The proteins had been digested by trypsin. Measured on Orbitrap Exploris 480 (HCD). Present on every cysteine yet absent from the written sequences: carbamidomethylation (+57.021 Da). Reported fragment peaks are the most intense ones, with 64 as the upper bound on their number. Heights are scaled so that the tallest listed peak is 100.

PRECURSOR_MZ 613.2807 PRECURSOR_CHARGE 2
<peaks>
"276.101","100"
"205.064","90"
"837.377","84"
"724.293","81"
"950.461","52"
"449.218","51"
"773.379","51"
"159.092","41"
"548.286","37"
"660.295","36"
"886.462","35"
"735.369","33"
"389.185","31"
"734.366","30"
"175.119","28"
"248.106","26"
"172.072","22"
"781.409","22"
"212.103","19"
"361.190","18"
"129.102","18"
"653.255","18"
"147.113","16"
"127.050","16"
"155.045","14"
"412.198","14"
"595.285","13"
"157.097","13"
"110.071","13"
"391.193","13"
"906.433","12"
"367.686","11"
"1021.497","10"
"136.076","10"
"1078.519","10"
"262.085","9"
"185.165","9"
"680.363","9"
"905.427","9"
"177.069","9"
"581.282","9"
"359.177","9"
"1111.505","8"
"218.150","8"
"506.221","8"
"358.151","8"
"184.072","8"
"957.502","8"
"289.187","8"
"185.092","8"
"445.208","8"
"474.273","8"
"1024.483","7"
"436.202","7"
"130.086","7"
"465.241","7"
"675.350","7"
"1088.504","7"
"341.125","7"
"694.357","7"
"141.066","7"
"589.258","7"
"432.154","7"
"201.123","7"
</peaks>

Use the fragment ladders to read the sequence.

With a charge of 2+, the precursor at m/z 613.2807 amounts to 1224.547 Da as a neutral molecule.

Reading from the C-terminal end, the y series starts at water plus a proton (19.018):
y1 175.119: +156.101 = R
y3 391.193: +216.074 = a gap, perhaps D + T, or E + S
y4 506.221: +115.028 = D
y5 653.255: +147.034 = M(+15.99)
y6 724.293: +71.038 = A
y7 837.377: +113.084 = L/I
y8 950.461: +113.084 = L/I
y9 1021.497: +71.036 = A
y10 1078.519: +57.022 = G
From the last y ion up to MH+: 147.04 = M(+15.99)

b ladder as read from the N-terminus, with a proton (1.007) as the base:
b2 205.064: +204.057 = a gap, perhaps G + M(+15.99)
b3 276.101: +71.037 = A
b4 389.185: +113.084 = L/I

That gives M(ox)GALLAM(ox)D[gap 216.074]R; these steps do not settle the rest. Each L may be isoleucine.

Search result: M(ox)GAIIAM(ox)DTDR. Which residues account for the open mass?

TD weighs 216.075, for the gap of 216.074.
The peptide's calculated mass is 1224.548 Da.

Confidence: 99%
What each peak is: {"141.066": "b(2)-CH4SO", "175.119": "y(1)", "177.069": "a(2)", "205.064": "b(2)", "212.103": "b(3)-CH4SO", "248.106": "a(3)", "276.101": "b(3)", "361.190": "a(4)", "389.185": "b(4)", "391.193": "y(3)", "506.221": "y(4)", "581.282": "p-CH4SO^2", "589.258": "y(5)-CH4SO", "653.255": "y(5)", "660.295": "y(6)-CH4SO", "724.293": "y(6)", "773.379": "y(7)-CH4SO", "837.377": "y(7)", "886.462": "y(8)-CH4SO", "950.461": "y(8)", "957.502": "y(9)-CH4SO", "1021.497": "y(9)", "1078.519": "y(10)"}